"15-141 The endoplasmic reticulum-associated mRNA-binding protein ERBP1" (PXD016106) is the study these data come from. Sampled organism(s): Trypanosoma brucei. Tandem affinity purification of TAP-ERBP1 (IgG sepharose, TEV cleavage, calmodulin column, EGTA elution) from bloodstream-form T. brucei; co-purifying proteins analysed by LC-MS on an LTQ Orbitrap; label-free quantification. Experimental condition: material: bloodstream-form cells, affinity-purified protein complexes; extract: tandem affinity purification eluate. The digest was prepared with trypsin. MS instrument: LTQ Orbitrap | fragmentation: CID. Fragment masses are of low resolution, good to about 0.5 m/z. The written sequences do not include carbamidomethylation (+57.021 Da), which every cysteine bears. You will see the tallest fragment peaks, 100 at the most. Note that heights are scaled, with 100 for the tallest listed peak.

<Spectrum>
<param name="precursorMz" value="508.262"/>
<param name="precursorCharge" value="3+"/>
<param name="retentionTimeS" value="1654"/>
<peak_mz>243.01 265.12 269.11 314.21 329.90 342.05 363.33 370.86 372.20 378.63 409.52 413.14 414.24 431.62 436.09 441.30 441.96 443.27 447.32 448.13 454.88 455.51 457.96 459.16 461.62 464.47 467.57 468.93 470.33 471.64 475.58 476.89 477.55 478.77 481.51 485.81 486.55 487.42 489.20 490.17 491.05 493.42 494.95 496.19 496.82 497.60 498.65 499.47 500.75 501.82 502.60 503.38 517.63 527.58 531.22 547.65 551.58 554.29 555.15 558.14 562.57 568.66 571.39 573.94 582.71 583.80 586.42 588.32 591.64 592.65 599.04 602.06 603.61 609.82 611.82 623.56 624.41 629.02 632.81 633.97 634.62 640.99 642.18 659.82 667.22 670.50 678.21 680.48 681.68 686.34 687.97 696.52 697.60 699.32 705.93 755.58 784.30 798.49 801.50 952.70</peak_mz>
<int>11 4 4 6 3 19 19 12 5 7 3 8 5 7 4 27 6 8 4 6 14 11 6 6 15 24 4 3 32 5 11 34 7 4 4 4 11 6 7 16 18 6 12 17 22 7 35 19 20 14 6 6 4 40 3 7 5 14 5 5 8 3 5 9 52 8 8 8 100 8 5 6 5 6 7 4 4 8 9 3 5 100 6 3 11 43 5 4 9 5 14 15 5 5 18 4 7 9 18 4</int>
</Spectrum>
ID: GGQVQTAGVGHEGAVR - 99%
Modified residues: none
Molecular formula: C62H103N23O22
Monoisotopic mass: 1521.7648 Da
Matched intensity: 37%
Bond coverage: 8 of 15
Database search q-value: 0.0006
From protein: Pre-mRNA-processing factor 19 (30J2.70, Q585U7)
Order not fixed by the main ion series: G1-Q3, G10-H11, E12-R16
Assignments: 531.22 -> y5, 363.33 -> y7^2, 413.14 -> y8^2, 441.30 -> y9^2, 476.89 -> y10^2, 527.58 -> y11^2, 591.64 -> y12^2, 640.99 -> y13^2, 243.01 -> b3, 342.05 -> b4, 470.33 -> b5, 571.39 -> b6, 699.32 -> b8, 798.49 -> b9, 496.82 -> b11^2, 554.29 -> b6-NH3, 555.15 -> b6-NH3+i